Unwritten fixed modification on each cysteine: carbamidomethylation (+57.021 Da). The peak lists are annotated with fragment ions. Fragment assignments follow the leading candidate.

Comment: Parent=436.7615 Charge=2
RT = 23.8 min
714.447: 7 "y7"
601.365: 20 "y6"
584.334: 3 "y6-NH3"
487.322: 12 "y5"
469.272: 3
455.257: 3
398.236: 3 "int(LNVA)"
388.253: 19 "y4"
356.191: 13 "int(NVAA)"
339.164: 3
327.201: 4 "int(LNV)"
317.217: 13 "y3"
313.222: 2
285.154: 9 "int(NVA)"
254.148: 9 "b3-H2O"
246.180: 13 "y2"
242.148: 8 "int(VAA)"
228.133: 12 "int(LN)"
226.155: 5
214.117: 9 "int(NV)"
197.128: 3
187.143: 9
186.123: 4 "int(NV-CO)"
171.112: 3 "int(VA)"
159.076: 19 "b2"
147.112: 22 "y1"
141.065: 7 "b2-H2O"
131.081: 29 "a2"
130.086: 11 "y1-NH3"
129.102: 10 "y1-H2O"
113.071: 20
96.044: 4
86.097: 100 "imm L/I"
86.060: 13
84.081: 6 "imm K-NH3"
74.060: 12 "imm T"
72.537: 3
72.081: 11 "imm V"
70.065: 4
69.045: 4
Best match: GTLNVAAVK, 0.99
Error: -4.9 ppm; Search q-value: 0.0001; Protein: Chaperonin GroEL (groEL, A0A0K2G9S5); Species: Nitrospira moscoviensis; Precursor neutral mass: 871.508 Da; Residues whose order the peaks leave open: G1-T2

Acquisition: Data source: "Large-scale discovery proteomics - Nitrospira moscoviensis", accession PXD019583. In terms of species, the sample is from Nitrospira moscoviensis. Sample conditions: run type: fraction series; strain: M-1; genome: NZ_CP011801.1; material: cells; medium: NOB mineral salts medium with nitrite; setting: membrane bioreactor, steady state; extract: soluble protein fraction, high pH reversed-phase fractionated; fraction: high pH fraction 4. Digest: trypsin. The measurements were made on Q Exactive.